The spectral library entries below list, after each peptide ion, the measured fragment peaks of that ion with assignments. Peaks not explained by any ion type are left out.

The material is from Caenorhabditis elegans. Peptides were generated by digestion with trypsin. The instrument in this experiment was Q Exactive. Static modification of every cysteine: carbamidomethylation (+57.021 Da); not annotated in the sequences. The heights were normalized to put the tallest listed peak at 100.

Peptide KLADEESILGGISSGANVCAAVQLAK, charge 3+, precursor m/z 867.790
218.150 = 11 <y2>;
315.165 = 7 <int(GGIS)>;
331.234 = 15 <y3>;
459.292 = 15 <y4>;
558.366 = 17 <y5>;
629.400 = 20 <y6>;
686.330 = 13 <b6>;
700.437 = 31 <y7>;
860.470 = 100 <y8>;
871.454 = 13 <b18^2+>;
886.448 = 47 <b8>;
959.534 = 31 <y9>;
999.539 = 33 <b9>;
1022.492 = 19 <b21^2+>;
1056.554 = 17 <b10>;
1073.571 = 34 <y10>;
1113.578 = 62 <b11>;
1201.615 = 49 <y12>;
1226.659 = 40 <b12>;
1288.661 = 38 <y13>;
1375.704 = 33 <y14>
Certainty: 99%

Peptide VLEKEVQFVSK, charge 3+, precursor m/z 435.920
101.071 = 7 <Q immonium>;
120.081 = 50 <F immonium>;
129.102 = 84 <y1-H2O>;
147.113 = 24 <y1>;
185.165 = 100 <a2>;
213.160 = 26 <b2>;
216.134 = 11 <y2-H2O>;
219.149 = 35 <int(FV-CO)>;
234.145 = 44 <y2>;
247.144 = 11 <int(FV)>;
333.213 = 11 <y3>;
369.177 = 9 <int(EKE-H2O)>;
387.187 = 4 <int(EKE)>;
480.281 = 21 <y4>;
482.777 = 23 <y8^2+>;
538.292 = 21 <y9-H2O^2+>;
547.299 = 9 <y9^2+>;
603.838 = 19 <y10^2+>;
604.341 = 21 <y10^2+ 13C>;
608.341 = 13 <y5>;
707.409 = 15 <y6>;
836.451 = 24 <y7>;
964.548 = 7 <y8>;
1093.583 = 1 <y9>
Certainty: 99%

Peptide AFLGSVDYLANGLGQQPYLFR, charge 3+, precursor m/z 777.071
175.119 = 36 <y1>;
191.117 = 28 <a2>;
219.113 = 35 <b2>;
299.171 = 4 <int(LAN)>;
322.187 = 14 <y2>;
348.197 = 23 <y5^2+>;
356.192 = 5 <int(LANG)>;
435.270 = 7 <y3>;
557.306 = 5 <b6-H2O>;
672.334 = 5 <b7-H2O>;
695.387 = 100 <y5>;
806.414 = 13 <y6-NH3>;
823.447 = 24 <y6>;
951.503 = 17 <y7>;
1008.526 = 72 <y8>;
1121.609 = 7 <y9>;
1292.676 = 6 <y11>;
1363.703 = 6 <y12>
Certainty: 99%